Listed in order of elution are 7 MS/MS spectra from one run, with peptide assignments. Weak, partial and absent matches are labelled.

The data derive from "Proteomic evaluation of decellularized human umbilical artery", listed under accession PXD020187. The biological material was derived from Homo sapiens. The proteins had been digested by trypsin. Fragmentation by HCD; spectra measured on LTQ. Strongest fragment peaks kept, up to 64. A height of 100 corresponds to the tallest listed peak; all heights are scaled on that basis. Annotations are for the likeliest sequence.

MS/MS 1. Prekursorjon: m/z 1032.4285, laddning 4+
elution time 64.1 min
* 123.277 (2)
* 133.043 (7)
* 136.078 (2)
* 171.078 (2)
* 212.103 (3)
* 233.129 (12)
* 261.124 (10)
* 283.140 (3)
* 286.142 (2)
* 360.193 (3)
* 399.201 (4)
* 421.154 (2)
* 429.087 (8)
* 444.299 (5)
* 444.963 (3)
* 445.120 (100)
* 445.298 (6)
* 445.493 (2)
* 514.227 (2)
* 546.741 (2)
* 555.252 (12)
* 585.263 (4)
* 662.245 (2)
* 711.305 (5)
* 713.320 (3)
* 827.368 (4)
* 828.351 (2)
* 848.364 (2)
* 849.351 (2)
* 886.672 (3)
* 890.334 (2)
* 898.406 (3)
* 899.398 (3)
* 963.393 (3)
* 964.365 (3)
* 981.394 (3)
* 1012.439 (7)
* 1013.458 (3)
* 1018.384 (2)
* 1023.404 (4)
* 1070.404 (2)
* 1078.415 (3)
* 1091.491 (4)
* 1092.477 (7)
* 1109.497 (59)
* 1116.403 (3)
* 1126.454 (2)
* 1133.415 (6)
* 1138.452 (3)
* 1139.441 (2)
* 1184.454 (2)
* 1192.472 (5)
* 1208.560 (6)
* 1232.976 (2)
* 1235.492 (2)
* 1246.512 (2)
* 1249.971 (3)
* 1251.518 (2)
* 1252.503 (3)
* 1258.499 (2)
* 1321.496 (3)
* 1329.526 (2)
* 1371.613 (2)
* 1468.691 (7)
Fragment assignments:
- y3, 399.201
- y4, 514.227
- y5, 585.263
- y6, 713.320
- y7, 827.368
- y8, 898.406
- y9, 1012.439
- y10, 1109.497
- y10++, 555.252
- y11, 1208.560
- y12, 1371.613
- y13, 1468.691
- b3, 286.142
- b6, 662.245
- b8, 890.334
- b9, 1018.384
- b10, 1133.415
- b11, 1246.512
- b17++, 964.365
- b19++, 1078.415
- b21++, 1192.472
- b23++, 1329.526
- y10-H2O, 1091.491
- y10-NH3, 1092.477
- y10-NH3++, 546.741
- y22-NH3++, 1252.503
- b10-NH3, 1116.403
- b20-NH3++, 1126.454
- internal PN, 212.103
- internal PY-CO, 233.129
- internal PY, 261.124
- internal PNA, 283.140
- internal PYV, 360.193
- internal C[+57.0215]PY, 421.154
- immonium C(cam), 133.043
- immonium Y, 136.078
- y8 13C, 899.398
- y9 13C, 1013.458
Interpretation: IGDTC[+57.0215]DNNQDIDEDGHQNNLDNC[+57.0215]PYVPNANQADHDK picked at isotope +1
How sure: 90%
Runners-up: none found
Monoisotopic mass: 4124.6733 Da
Protein: Thrombospondin-1 (THBS1, P07996)
Neutral mass: 4125.685 Da (M+1 peak)

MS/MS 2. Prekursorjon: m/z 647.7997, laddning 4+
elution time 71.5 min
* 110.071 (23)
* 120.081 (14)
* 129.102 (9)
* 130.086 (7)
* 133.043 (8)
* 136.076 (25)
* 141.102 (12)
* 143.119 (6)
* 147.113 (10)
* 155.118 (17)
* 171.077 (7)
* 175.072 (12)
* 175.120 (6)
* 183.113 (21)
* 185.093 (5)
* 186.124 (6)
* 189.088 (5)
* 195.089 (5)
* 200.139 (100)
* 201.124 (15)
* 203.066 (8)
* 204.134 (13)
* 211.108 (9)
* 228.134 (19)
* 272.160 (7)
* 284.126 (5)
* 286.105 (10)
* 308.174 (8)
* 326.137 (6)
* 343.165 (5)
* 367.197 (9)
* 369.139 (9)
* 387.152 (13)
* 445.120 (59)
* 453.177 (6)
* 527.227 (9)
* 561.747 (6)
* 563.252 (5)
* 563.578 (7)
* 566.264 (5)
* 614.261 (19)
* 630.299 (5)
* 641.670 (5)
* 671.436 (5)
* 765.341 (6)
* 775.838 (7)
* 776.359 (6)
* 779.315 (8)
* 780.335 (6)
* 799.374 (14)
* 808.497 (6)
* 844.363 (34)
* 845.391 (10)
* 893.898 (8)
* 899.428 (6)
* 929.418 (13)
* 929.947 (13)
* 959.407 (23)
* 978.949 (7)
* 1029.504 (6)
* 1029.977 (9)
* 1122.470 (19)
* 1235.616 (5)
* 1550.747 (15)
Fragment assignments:
- y1, 147.113
- y2, 204.134
- y3, 367.197
- y4, 527.227
- y5, 614.261
- y6, 799.374
- y7, 959.407
- y8, 1122.470
- y8++, 561.747
- y12++, 775.838
- y13++, 844.363
- y13+++, 563.252
- y14++, 893.898
- y15++, 929.418
- y16++, 978.949
- b2, 228.134
- b3, 343.165
- y1-H2O, 129.102
- y1-NH3, 130.086
- y2-H2O, 186.124
- b2-NH3, 211.108
- b3-NH3, 326.137
- a2, 200.139
- internal ST-H2O, 171.077
- internal DS-CO, 175.072
- internal TV-H2O, 183.113
- internal ST, 189.088
- internal HG, 195.089
- internal TV, 201.124
- internal DS, 203.066
- internal TVA, 272.160
- internal AVH, 308.174
- internal HGEE, 453.177
- immonium H, 110.071
- immonium C(cam), 133.043
- immonium Y, 136.076
- y13+++ 13C, 563.578
Interpretation: NLDSTTVAVHGEEIYC[+57.0215]K[+57.0215]SC[+57.0215]YGK
How sure: 75%
Runners-up: none found
Neutral mass: 2587.170 Da

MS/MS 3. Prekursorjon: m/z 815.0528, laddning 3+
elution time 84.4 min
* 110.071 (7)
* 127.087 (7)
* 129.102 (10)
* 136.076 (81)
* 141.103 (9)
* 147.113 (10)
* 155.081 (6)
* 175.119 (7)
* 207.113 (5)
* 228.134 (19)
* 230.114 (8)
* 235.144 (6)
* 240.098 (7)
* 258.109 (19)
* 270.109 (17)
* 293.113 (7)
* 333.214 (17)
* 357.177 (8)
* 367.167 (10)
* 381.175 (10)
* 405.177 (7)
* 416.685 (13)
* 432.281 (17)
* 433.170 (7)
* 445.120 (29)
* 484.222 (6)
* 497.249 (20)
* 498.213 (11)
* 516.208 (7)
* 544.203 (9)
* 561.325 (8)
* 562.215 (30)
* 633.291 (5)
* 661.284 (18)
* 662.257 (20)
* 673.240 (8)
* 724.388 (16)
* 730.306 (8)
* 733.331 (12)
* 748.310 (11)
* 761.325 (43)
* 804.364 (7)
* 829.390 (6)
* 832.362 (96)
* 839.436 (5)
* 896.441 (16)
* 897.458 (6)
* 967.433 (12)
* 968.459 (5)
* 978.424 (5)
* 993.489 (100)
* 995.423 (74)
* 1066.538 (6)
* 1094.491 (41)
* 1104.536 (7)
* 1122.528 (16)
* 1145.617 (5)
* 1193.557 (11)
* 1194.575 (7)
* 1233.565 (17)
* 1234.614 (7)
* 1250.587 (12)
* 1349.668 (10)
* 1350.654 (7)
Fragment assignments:
- y1, 147.113
- y3, 333.214
- y4, 432.281
- y5, 561.325
- y6, 724.388
- y8, 896.441
- y9, 993.489
- y9++, 497.249
- y10, 1122.528
- y11, 1250.587
- y12, 1349.668
- b6, 662.257
- b7, 761.325
- b8, 832.362
- b8++, 416.685
- b9, 995.423
- b9++, 498.213
- b10, 1094.491
- b11, 1193.557
- y1-H2O, 129.102
- y10-H2O, 1104.536
- y11-NH3, 1233.565
- a7, 733.331
- a8, 804.364
- a9, 967.433
- internal PG-CO, 127.087
- internal PG, 155.081
- internal VQ, 228.134
- internal QE-CO, 230.114
- internal QE-H2O, 240.098
- internal QE, 258.109
- internal PGD, 270.109
- internal YE, 293.113
- internal VQE, 357.177
- internal PGDY, 433.170
- internal PGDYE, 562.215
- internal PGDYEV, 661.284
- immonium Y, 136.076
- y8 13C, 897.458
- b11 13C, 1194.575
- y12 13C, 1350.654
Interpretation: K[+57.0215]DGSC[+57.0215]GVAYVVQEPGDYEVSVK
How sure: 65%
Runners-up: KD[+57.0215]GSC[+57.0215]GVAYVVQEPGDYEVSVK [10%]
These differ only in where the modification sits.
Neutral mass: 2442.137 Da

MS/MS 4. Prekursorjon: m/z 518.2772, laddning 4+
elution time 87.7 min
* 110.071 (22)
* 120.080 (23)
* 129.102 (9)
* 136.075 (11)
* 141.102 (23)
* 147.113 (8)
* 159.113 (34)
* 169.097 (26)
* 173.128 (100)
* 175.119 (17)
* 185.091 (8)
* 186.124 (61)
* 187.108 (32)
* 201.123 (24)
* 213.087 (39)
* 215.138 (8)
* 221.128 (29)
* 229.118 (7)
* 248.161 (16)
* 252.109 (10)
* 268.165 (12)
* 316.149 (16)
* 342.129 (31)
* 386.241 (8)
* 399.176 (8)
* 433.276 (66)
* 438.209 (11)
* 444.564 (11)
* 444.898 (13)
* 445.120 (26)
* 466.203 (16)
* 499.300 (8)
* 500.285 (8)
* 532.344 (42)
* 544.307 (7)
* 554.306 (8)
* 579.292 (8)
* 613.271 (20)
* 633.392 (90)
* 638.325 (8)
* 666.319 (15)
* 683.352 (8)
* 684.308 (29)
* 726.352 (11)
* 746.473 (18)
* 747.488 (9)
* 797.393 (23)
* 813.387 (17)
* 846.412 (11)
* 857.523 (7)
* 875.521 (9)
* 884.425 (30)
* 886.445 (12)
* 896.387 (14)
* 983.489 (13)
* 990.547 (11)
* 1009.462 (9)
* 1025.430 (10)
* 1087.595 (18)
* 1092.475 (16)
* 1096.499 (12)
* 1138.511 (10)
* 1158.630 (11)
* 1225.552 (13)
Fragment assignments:
- y1, 147.113
- y2, 248.161
- y3, 433.276
- y4, 532.344
- y5, 633.392
- y6, 746.473
- y7, 875.521
- y8, 990.547
- y9, 1087.595
- y9++, 544.307
- y10, 1158.630
- b2, 187.108
- b9, 983.489
- y1-H2O, 129.102
- b2-H2O, 169.097
- a2, 159.113
- internal SLD, 316.149
- internal PDE, 342.129
- internal TVK[+57.0215], 386.241
- internal NHF, 399.176
- internal DVNH, 466.203
- immonium H, 110.071
- immonium F, 120.080
- y6 13C, 747.488
Interpretation: VSLDVNHFAPDELTVK[+57.0215]TK
How sure: 90%
Runners-up: none found
Monoisotopic mass: 2069.0793 Da
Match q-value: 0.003
Protein: Heat shock protein beta-1 (HSPB1, P04792)
Neutral mass: 2069.080 Da

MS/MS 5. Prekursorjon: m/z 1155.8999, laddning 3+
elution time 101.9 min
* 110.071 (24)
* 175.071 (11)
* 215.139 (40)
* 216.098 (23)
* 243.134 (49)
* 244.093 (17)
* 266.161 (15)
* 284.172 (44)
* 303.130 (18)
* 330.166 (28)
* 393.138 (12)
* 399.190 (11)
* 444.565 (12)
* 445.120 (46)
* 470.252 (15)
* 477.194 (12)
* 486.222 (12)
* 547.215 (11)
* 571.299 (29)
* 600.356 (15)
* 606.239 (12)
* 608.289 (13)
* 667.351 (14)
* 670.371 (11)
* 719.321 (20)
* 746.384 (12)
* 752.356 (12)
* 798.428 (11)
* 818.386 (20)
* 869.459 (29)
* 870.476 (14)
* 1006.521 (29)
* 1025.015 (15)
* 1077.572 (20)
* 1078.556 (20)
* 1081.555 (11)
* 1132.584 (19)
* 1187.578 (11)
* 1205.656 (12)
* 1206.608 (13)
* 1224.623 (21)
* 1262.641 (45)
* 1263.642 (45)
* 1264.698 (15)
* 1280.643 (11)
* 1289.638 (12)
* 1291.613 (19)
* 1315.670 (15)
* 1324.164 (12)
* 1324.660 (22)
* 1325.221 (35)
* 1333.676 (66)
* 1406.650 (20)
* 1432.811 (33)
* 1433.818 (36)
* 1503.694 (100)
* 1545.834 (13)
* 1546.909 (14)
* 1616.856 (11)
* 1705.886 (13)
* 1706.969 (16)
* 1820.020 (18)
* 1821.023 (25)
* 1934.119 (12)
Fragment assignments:
- y2, 284.172
- y3, 470.252
- y4, 571.299
- y5, 670.371
- y6, 798.428
- y7, 869.459
- y8, 1006.521
- y9, 1077.572
- y11, 1262.641
- y12, 1333.676
- y12++, 667.351
- y14, 1545.834
- y15, 1705.886
- y18++, 1025.015
- y19++, 1081.555
- y22++, 1224.623
- y24++, 1324.660
- b2, 243.134
- b3, 330.166
- b7, 719.321
- b8, 818.386
- y2-H2O, 266.161
- y12-H2O, 1315.670
- y23-NH3++, 1280.643
- b4-H2O, 399.190
- b5-H2O, 486.222
- a2, 215.139
- internal SS, 175.071
- internal SQ, 216.098
- internal SSQ, 303.130
- immonium H, 110.071
- y7 13C, 870.476
- y11 13C, 1263.642
Interpretation: IESSSSQVAEGQTLDLN[+0.9840]C[+57.0215]LVAGQAHAQVTWHK
How sure: 75%
Runners-up: IESSSSQVAEGQTLDLNC[+57.0215]LVAGQAHAQVTWHK picked at isotope +1 [15%]
Protein: Basement membrane-specific heparan sulfate proteoglycan core protein (HSPG2, P98160)
Neutral mass: 3464.678 Da

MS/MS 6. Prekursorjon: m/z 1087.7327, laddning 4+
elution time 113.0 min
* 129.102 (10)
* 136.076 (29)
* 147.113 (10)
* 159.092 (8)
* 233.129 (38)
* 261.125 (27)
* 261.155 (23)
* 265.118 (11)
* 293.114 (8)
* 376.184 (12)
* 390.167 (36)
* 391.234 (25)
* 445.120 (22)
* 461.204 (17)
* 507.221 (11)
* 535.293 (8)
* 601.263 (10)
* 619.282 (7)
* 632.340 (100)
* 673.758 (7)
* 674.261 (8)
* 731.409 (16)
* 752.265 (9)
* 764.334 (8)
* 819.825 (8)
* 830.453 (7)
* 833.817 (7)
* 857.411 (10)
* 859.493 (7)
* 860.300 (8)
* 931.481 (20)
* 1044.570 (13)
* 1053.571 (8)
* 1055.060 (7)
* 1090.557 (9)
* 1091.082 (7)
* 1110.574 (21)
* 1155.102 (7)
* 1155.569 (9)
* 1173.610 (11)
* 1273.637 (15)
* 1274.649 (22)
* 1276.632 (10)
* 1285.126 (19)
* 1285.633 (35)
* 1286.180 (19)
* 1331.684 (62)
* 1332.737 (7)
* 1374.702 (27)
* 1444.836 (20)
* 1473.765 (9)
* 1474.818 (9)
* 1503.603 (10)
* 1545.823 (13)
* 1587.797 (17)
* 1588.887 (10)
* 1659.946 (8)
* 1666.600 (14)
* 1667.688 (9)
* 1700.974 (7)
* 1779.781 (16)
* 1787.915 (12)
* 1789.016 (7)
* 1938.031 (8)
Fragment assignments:
- y1, 147.113
- y3, 391.234
- y5, 535.293
- y6, 632.340
- y7, 731.409
- y8, 859.493
- y10, 1053.571
- y11, 1110.574
- y12, 1273.637
- y13, 1374.702
- y14, 1473.765
- y15, 1587.797
- y17, 1787.915
- y20++, 1055.060
- y21++, 1090.557
- y22++, 1155.102
- y24++, 1285.126
- b14++, 752.265
- b15, 1666.600
- b15++, 833.817
- y1-H2O, 129.102
- y24-NH3++, 1276.632
- b31-H2O++, 1667.688
- internal PYE, 390.167
- internal PYEA, 461.204
- internal PYEAGT, 619.282
- immonium Y, 136.076
- y12 13C, 1274.649
- y24++ 13C, 1285.633
Interpretation: MSCM[+15.9949]DNKDGSCSVEYIPYEAGTYSLNVTYGGHQVPGSPFK
How sure: 50%
Runners-up: M[+15.9949]SCMDNKDGSCSVEYIPYEAGTYSLNVTYGGHQVPGSPFK [40%]
These differ only in where the modification sits.
Protein: Filamin-A (FLNA, P21333)
Neutral mass: 4346.902 Da

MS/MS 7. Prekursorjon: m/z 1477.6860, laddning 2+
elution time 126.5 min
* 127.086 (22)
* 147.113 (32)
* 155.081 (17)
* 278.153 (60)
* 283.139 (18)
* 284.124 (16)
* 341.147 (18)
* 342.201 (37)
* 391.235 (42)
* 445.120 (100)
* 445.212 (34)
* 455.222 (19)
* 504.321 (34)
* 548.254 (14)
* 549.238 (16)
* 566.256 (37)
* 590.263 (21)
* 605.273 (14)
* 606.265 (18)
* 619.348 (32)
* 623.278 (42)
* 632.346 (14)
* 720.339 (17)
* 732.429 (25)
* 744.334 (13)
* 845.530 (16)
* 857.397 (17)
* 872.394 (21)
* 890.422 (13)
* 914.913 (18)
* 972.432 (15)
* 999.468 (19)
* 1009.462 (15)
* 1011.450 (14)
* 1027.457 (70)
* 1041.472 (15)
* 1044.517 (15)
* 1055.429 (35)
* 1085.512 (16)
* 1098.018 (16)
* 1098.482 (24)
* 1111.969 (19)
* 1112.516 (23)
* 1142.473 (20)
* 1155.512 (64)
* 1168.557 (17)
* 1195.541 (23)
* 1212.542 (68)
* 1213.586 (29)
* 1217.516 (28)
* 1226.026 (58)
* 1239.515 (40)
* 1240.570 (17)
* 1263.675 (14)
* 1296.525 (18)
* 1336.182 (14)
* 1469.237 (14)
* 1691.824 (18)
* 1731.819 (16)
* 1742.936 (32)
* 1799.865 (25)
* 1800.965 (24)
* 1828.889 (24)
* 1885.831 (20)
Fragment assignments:
- y1, 147.113
- y2, 278.153
- y3, 391.235
- y4, 504.321
- y5, 619.348
- y6, 732.429
- y7, 845.530
- y16, 1799.865
- b2, 155.081
- b3, 284.124
- b4, 341.147
- b6, 566.256
- b7, 623.278
- b8, 720.339
- b11, 1027.457
- b12, 1155.512
- b13, 1212.542
- b21++, 1055.429
- b22++, 1111.969
- b24++, 1226.026
- b6-H2O, 548.254
- b6-NH3, 549.238
- b7-H2O, 605.273
- b7-NH3, 606.265
- b10-H2O, 872.394
- b11-H2O, 1009.462
- b24-NH3++, 1217.516
- a2, 127.086
- a11, 999.468
- internal GPQ, 283.139
- internal ILD, 342.201
- internal PP[+15.9949]GHQG, 590.263
Interpretation: GPEGPQGPP[+15.9949]GHQGPP[+15.9949]GPDEC[+57.0215]EILDIIMK
How sure: 60%
Runners-up: none found
Neutral mass: 2953.357 Da